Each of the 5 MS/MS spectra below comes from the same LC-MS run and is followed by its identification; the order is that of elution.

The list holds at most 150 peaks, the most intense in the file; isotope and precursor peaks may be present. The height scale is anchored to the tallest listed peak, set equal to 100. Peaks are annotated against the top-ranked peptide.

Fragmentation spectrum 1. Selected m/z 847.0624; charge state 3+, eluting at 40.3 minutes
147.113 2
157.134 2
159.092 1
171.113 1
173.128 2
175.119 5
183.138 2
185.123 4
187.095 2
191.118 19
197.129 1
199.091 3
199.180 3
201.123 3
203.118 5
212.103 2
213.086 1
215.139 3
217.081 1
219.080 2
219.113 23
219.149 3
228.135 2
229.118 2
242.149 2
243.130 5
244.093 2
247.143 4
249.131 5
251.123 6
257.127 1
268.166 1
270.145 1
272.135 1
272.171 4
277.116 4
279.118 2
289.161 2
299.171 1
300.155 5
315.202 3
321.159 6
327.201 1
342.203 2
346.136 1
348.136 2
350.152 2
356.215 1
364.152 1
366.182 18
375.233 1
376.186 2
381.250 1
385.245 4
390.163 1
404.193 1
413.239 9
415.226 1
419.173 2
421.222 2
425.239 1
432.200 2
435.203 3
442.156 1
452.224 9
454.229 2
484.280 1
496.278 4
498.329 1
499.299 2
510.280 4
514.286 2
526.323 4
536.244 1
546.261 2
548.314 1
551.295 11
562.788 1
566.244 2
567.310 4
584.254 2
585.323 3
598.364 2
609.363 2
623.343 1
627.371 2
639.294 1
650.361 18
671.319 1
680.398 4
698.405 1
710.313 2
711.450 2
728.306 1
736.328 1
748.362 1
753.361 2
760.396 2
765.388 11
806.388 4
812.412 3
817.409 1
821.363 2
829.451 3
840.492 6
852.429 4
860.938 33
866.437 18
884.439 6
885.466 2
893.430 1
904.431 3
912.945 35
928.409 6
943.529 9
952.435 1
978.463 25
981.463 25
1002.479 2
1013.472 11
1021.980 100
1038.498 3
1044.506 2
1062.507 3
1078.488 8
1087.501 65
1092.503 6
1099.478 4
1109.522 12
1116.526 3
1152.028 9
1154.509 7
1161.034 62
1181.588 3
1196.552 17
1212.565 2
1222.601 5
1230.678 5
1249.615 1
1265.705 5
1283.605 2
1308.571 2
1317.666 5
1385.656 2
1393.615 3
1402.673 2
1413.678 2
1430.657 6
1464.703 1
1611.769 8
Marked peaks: 175.119 = y1 +R, 289.161 = y2 +N, 452.224 = y3 +Y, 551.295 = y4 +V, 650.361 = y5 +V, 765.388 = y6 +D, 866.437 = y7 +T, 981.463 = y8 +D, 1109.522 = y9 +Q, 1222.601 = y10 +L, 1385.656 = y11 +Y, 1611.769 = y13 +PE, 806.388 = y13^2+, 884.439 = y14^2+ +R, 912.945 = y15^2+ +G, 978.463 = y16^2+ +M, 1021.980 = y17^2+ +S, 1087.501 = y18^2+ +M, 1161.034 = y19^2+ +F, 1196.552 = y20^2+ +A, 219.113 = b2 +FA, 366.182 = b3 +F, 584.254 = b5 +MS, 928.409 = b8 +MGR, 1154.509 = b10 +PE, 1430.657 = b12 +YL, 272.135 = y2-NH3, 435.203 = y3-NH3, 748.362 = y6-NH3, 1092.503 = y9-NH3, 546.261 = y9-H2O^2+, 904.431 = y15-NH3^2+, 1013.472 = y17-NH3^2+, 1078.488 = y18-H2O^2+, 1152.028 = y19-H2O^2+, 566.244 = b5-H2O, 191.118 = a2, 217.081 = int. DT, 219.080 = int. MS, 242.149 = int. LQ, 244.093 = int. QD, 350.152 = int. AFM, 390.163 = int. PEY, 432.200 = int. SMGR
First choice: FAFMSMGRPEYLQDTDVVYNR [firm]
Modified residues: none; Chemical formula: C113H167N29O34S2; Mass error: -0.7 ppm
Probable co-eluting peptide: FEDQEGLPPIMTSLEVQDHPTR, charge 3, m/z 847.08; its peaks: 277.116 = b2, 510.280 = y4, 753.361 = y6, 852.429 = y7, 1181.588 = y10, 1413.678 = y12

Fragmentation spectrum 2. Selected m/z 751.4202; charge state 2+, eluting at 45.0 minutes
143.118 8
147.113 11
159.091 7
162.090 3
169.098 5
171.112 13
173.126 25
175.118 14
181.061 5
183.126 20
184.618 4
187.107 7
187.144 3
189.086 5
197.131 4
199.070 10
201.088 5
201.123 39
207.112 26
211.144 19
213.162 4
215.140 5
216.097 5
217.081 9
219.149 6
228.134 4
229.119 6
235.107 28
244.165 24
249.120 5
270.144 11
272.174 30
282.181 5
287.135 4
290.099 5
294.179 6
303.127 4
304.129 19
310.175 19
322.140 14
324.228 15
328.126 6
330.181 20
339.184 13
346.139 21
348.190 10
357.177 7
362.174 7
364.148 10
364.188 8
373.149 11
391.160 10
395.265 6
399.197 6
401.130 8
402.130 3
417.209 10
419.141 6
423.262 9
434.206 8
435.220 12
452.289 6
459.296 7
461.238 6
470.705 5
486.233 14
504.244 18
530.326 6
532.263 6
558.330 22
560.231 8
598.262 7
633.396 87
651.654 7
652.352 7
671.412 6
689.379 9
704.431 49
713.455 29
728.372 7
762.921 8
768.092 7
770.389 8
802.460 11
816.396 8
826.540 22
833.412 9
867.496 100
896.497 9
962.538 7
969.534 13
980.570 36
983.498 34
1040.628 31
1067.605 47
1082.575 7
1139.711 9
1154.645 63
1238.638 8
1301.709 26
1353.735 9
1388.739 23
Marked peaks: 147.113 = y1 +K, 310.175 = y2 +Y, 423.262 = y3 +L, 633.396 = y5 +PL, 704.431 = y6 +A, 867.496 = y7 +Y, 980.570 = y8 +L, 1067.605 = y9 +S, 1154.645 = y10 +S, 1301.709 = y11 +F, 1388.739 = y12 +S, 201.123 = b2 +IS, 348.190 = b3 +F, 435.220 = b4 +S, 330.181 = b3-H2O, 417.209 = b4-H2O, 504.244 = b5-H2O, 173.126 = a2, 169.098 = int. AP, 207.112 = int. SF-CO, 211.144 = int. PL, 235.107 = int. SF, 282.181 = int. APL, 304.129 = int. SFS-H2O, 322.140 = int. SFS, 324.228 = int. PLL, 364.188 = int. SLY, 395.265 = int. APLL
First choice: ISFSSLYAPLLYK [firm]
Modified residues: none; Chemical formula: C74H112N14O19; Mass error: +2.0 ppm

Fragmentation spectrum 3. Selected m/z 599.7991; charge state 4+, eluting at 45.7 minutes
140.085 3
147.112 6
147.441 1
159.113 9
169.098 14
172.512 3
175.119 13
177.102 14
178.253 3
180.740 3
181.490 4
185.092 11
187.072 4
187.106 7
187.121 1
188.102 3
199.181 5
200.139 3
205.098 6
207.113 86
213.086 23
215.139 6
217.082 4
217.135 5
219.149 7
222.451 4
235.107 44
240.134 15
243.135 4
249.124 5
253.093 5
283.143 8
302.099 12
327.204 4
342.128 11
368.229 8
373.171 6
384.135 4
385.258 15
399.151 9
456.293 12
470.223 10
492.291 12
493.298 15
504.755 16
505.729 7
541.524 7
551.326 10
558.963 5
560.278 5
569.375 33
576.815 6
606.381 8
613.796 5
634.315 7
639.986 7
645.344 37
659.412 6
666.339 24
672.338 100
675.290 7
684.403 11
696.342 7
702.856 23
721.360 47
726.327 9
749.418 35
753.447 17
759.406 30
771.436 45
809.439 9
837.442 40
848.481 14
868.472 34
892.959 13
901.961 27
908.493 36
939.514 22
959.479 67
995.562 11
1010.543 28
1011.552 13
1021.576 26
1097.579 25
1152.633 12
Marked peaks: 175.119 = y1 +R, 385.258 = y3 +PL, 456.293 = y4 +A, 569.375 = y5 +L, 684.403 = y6 +D, 771.436 = y7 +S, 908.493 = y8 +H, 1021.576 = y9 +L, 576.815 = y10^2+ +M, 645.344 = y11^2+ +H, 702.856 = y12^2+ +D, 759.406 = y13^2+ +L, 837.442 = y15^2+ +GV, 901.961 = y16^2+ +E, 959.479 = y17^2+ +D, 639.986 = y17^3+, 672.338 = y18^3+ +P, 721.360 = y19^3+ +F, 235.107 = b2 +AY, 368.229 = y3-NH3, 892.959 = y16-H2O^2+, 207.113 = a2, 169.098 = int. AP, 185.092 = int. PD-CO, 187.072 = int. EG, 213.086 = int. PD, 253.093 = int. DH, 302.099 = int. DEG, 342.128 = int. PDE, 384.135 = int. DHM, 399.151 = int. PDEG
First choice: AYFPDEGVLDHMLHSDLAPLR [firm]
Modified residues: none; Chemical formula: C108H162N28O32S; Mass error: +1.8 ppm

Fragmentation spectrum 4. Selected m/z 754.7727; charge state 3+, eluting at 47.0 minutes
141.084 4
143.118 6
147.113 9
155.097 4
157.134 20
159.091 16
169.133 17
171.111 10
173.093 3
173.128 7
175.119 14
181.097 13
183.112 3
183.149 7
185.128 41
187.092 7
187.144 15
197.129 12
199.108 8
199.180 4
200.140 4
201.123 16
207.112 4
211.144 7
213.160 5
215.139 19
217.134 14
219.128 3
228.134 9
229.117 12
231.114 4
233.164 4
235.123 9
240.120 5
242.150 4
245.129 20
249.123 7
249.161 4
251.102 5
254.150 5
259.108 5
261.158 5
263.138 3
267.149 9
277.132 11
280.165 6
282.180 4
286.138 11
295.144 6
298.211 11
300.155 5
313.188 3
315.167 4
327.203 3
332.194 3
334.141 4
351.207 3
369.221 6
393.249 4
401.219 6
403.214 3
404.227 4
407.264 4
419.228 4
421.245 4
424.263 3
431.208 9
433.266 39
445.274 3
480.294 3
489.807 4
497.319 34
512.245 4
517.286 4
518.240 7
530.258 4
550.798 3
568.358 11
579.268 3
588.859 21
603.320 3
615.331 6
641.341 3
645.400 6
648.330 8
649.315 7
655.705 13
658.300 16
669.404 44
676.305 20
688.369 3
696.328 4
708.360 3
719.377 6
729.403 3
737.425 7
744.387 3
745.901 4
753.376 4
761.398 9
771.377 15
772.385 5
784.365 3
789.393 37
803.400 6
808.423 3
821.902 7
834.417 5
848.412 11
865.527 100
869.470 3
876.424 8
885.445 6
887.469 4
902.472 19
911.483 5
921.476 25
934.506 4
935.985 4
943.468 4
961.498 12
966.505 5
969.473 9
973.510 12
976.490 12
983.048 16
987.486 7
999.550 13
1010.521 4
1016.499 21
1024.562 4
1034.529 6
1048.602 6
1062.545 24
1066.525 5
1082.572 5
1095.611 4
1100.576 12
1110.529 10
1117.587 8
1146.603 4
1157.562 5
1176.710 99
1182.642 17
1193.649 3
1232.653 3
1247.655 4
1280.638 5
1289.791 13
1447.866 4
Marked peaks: 147.113 = y1 +K, 497.319 = y4 +PPR, 249.161 = y4^2+, 568.358 = y5 +A, 669.404 = y6 +T, 865.527 = y8 +PV, 433.266 = y8^2+, 489.807 = y9^2+ +L, 1176.710 = y11 +PT, 588.859 = y11^2+, 1289.791 = y12 +L, 645.400 = y12^2+, 1447.866 = y14 +SA, 983.048 = y18^2+, 655.705 = y18^3+, 185.128 = b2 +AL, 298.211 = b3 +L, 902.472 = b8, 973.510 = b9 +A, 480.294 = y4-NH3, 424.263 = y8-H2O^2+, 157.134 = a2, 282.180 = int. ALP, 431.208 = int. PFW, 518.240 = int. PFWS, 676.305 = int. PFWSSA, 159.091 = imm W
First choice: ALLPFWSSALPTLPVTAPPRK [firm]
Modified residues: none; Chemical formula: C109H172N26O26; Mass error: +1.2 ppm

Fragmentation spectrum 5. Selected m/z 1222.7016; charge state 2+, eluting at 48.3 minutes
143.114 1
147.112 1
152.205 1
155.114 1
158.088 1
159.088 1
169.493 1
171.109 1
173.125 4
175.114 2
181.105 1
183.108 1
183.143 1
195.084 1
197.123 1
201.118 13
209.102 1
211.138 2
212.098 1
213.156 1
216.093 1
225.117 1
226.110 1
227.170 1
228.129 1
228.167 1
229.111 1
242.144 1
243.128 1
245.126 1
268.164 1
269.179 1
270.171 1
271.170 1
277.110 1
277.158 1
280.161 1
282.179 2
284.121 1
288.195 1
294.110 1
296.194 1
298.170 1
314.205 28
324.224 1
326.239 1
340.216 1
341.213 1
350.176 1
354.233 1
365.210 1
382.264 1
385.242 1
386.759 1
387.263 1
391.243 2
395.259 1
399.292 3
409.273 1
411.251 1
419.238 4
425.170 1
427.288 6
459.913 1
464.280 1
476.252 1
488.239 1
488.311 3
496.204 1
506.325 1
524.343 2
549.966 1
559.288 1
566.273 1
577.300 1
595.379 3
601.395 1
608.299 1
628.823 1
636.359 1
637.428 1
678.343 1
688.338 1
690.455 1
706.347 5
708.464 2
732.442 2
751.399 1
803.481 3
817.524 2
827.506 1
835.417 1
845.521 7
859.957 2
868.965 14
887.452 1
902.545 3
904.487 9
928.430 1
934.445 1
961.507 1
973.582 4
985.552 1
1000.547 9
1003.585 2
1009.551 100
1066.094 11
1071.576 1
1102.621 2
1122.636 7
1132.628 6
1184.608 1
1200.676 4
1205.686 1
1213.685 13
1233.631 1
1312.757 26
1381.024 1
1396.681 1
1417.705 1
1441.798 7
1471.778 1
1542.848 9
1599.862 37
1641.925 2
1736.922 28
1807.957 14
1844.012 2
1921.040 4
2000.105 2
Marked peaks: 288.195 = y2 +LR, 387.263 = y3 +V, 488.311 = y4 +T, 601.395 = y5 +I, 732.442 = y6 +M, 803.481 = y7 +A, 973.582 = y9 +AV, 1102.621 = y10 +E, 1312.757 = y12 +PL, 1441.798 = y13 +E, 1599.862 = y15 +GT, 1736.922 = y16 +H, 868.965 = y16^2+, 1807.957 = y17 +A, 904.487 = y17^2+, 1921.040 = y18 +I, 1009.551 = y19^2+ +P, 1066.094 = y20^2+ +I, 1122.636 = y21^2+ +L, 201.118 = b2 +TV, 314.205 = b3 +L, 427.288 = b4 +I, 524.343 = b5 +P, 637.428 = b6 +I, 708.464 = b7 +A, 845.521 = b8 +H, 902.545 = b9 +G, 1003.585 = b10 +T, 1132.628 = b11 +E, 1542.848 = b15, 1641.925 = b16 +V, 1844.012 = b18 +AM, 158.088 = y1-NH3, 271.170 = y2-NH3, 859.957 = y16-H2O^2+, 2000.105 = y19-H2O, 1000.547 = y19-H2O^2+, 296.194 = b3-H2O, 409.273 = b4-H2O, 506.325 = b5-H2O, 690.455 = b7-H2O, 827.506 = b8-H2O, 173.125 = a2, 399.292 = a4, 817.524 = a8, 1213.685 = precursor-H2O^2+, 181.105 = int. AH-CO, 209.102 = int. AH, 282.179 = int. PIA, 324.224 = int. LIP, 326.239 = int. VLI, 419.238 = int. PIAH
First choice: TVLIPIAHGTEPLEAVAMITVLR [firm]
Modified residues: none; Chemical formula: C111H190N28O31S; Mass error: +0.6 ppm; From protein: Protein DJ-1 homolog A (DJ1A, Q9FPF0)

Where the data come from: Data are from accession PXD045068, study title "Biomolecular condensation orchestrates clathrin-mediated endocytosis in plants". Species of origin: Arabidopsis thaliana. Sample conditions: strain: PSB-D; material: cell suspension culture. The proteins were cleaved with trypsin. Tandem mass spectra were obtained on Q Exactive.